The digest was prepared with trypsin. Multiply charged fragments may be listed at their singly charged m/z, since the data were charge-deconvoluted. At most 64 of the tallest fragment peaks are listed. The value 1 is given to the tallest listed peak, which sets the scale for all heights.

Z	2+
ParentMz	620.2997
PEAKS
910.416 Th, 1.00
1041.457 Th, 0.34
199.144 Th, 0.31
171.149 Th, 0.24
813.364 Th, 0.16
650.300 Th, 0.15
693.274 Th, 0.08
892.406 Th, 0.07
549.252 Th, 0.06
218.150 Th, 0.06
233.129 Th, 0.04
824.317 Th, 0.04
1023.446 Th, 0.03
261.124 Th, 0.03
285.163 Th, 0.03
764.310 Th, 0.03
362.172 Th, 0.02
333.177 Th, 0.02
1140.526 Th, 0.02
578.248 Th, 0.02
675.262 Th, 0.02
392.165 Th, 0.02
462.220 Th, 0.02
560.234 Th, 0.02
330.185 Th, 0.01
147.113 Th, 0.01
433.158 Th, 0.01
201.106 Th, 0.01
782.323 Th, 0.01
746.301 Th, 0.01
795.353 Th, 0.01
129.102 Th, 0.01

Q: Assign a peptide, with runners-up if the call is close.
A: VVMPYTSEDAK (prob. 0.99)

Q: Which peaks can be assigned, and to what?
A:
ion	m/z
y1-H2O	129.10
y1	147.11
a2	171.15
b2	199.14
y2	218.15
internal PY-CO	233.13
internal PY	261.12
b3	330.19
y3	333.18
internal PYT	362.17
internal MPY	392.17
internal TSED	433.16
y4	462.22
y5	549.25
internal PYTSE	578.25
y6	650.30
internal PYTSED	693.27
y7-H2O	795.35
y7	813.36
y8-H2O	892.41
y8	910.42
y9-H2O	1023.45
y9	1041.46
y10	1140.53

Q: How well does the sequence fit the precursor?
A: The expected m/z is 620.2999, making the error -0.4 ppm.

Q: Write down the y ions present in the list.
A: y1, y2, y3, y4, y5, y6, y7, y8, y9 and y10.

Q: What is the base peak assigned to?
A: Assignment for m/z 910.416: y8, i.e. the last 8 residues (PYTSEDAK), charge 1+.